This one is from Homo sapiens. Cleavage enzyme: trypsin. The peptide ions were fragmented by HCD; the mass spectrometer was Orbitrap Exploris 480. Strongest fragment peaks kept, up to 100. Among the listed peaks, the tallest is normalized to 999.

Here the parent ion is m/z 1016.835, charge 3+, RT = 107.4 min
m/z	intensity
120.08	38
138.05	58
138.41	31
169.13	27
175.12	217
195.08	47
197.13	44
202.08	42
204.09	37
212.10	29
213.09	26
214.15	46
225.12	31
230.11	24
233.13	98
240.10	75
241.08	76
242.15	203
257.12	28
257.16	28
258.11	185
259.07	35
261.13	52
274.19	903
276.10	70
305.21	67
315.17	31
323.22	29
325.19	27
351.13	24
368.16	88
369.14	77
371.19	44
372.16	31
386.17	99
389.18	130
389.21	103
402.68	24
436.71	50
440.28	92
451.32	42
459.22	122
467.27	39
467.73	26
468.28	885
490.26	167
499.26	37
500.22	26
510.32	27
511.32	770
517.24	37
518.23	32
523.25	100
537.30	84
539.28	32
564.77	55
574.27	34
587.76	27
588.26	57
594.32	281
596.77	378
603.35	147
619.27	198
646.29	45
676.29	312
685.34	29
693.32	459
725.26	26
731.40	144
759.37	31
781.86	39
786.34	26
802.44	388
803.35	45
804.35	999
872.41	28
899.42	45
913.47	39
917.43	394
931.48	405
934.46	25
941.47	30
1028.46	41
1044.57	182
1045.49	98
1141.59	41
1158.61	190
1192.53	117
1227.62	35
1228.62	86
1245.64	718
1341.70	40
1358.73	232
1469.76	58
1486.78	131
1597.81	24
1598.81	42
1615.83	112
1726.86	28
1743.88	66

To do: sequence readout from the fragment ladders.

Precursor m/z 1016.835 at 3+ works out to 3047.483 Da neutral mass.

With water plus a proton (19.018) as the starting point, the y ladder from the C-terminus reads:
y1 175.12: +156.10 = R
y2 274.19: +99.07 = V
y3 389.21: +115.02 = D
y4 490.26: +101.05 = T
y5 603.35: +113.09 = L/I
y6 731.40: +128.05 = Q
y7 802.44: +71.04 = A
y8 931.48: +129.04 = E
y9 1044.57: +113.09 = L/I
y10 1158.61: +114.04 = N
y11 1245.64: +87.03 = S
y12 1358.73: +113.09 = L/I
y13 1486.78: +128.05 = Q
y14 1615.83: +129.05 = E
y15 1743.88: +128.05 = Q
From: last y ion; to: whole peptide (MH+); difference: 1304.61 = a stretch that the mass alone does not identify

b series, N-terminal end first, starting from the mass of a proton (1.007):
b1 468.28: +467.27 = Y with the terminal +304.21
b2 619.27: +150.99 = C(+47.98)
b3 676.29: +57.02 = G
b4 804.35: +128.06 = Q
b5 917.43: +113.08 = L/I
b6 1045.49: +128.06 = Q
b7 1192.53: +147.04 = M(+15.99)

From b 1192.53, y 1743.88 and the neutral mass: 113.09 = L/I

Match = (+304.21)-YC(+47.98)GQLQM(+15.99)IQEQISNLEAQITDVR, mass (calc.) = 3047.486 Da. The masses do not tell L from I, so that choice is not read from the ladders.

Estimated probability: 0.90
Annotated peaks:
175.12: y1
202.08: internal-SN
214.15: internal-QL-CO
230.11: internal-QE-CO
233.13: internal-M(+15.99)I-CO
240.10: internal-QE-H2O
242.15: internal-QL
257.16: y2-NH3
258.11: internal-QE
261.13: internal-M(+15.99)I
274.19: y2
276.10: internal-QM(+15.99)
305.21: cleaved tag
315.17: internal-ISN
368.16: internal-QEQ-H2O
371.19: internal-IQE
386.17: internal-QEQ
389.18: internal-LQM(+15.99)
389.21: y3
440.28: a1
468.28: b1
490.26: y4
517.24: internal-QLQM(+15.99)
518.23: internal-M(+15.99)IQE
603.35: y5
619.27: b2
676.29: b3
731.40: y6
786.34: b4-H2O
802.44: y7
804.35: b4
899.42: b5-H2O
913.47: y8-H2O
917.43: b5
931.48: y8
1028.46: b6-NH3
1044.57: y9
1045.49: b6
1141.59: y10-NH3
1158.61: y10
1192.53: b7
1227.62: y11-H2O
1228.62: y11-NH3
1245.64: y11
1341.70: y12-NH3
1358.73: y12
1469.76: y13-NH3
1486.78: y13
1597.81: y14-H2O
1598.81: y14-NH3
1615.83: y14
1726.86: y15-NH3
1743.88: y15